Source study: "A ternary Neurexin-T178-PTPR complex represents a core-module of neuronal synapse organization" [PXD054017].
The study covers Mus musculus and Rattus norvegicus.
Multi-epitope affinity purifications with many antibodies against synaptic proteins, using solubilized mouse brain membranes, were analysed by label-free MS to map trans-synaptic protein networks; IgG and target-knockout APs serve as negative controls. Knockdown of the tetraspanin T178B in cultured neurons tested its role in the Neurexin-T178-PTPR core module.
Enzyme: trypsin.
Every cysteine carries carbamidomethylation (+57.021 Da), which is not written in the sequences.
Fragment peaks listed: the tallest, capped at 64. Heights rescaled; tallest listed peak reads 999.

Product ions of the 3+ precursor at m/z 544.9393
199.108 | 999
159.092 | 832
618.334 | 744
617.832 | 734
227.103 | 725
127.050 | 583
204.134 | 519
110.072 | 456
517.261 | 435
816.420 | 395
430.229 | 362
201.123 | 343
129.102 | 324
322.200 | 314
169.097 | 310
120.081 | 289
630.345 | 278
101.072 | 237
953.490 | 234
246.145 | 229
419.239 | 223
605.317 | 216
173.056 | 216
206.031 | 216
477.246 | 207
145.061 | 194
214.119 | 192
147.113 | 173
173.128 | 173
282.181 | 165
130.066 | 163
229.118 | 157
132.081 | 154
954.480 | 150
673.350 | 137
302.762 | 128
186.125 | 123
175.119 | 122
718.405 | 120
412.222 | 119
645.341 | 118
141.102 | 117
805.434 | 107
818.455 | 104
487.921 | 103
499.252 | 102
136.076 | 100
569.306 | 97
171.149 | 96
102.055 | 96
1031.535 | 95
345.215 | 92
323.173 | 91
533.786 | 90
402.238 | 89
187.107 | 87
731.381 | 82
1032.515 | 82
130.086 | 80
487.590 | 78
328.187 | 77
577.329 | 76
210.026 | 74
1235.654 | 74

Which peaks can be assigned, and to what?
imm. E 102.055, imm. H 110.072, y1-18 129.102, y1-17 130.086, a2 145.061, y1 147.113, imm. W 159.092, b2 173.056, y2-18 186.125, y2-17 187.107, y2 204.134, int. PAI 282.181, y4-18 412.222, int. PAIH 419.239, y4 430.229, y8^2+ 477.246, y13^3+ 487.590, y13^3+ M+1 487.921, y5-18 499.252, y5 517.261, y9^2+ 533.786, y10^2+ 569.306, int. PAIHW 605.317, y11^2+ 617.832, y11^2+ M+1 618.334, y6 630.345, y12-18^2+ 673.350, int. PAIHWI 718.405, y7 816.420, y8 953.490

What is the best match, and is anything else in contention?
* GDPEPAIHWISPEGK (confidence 0.99)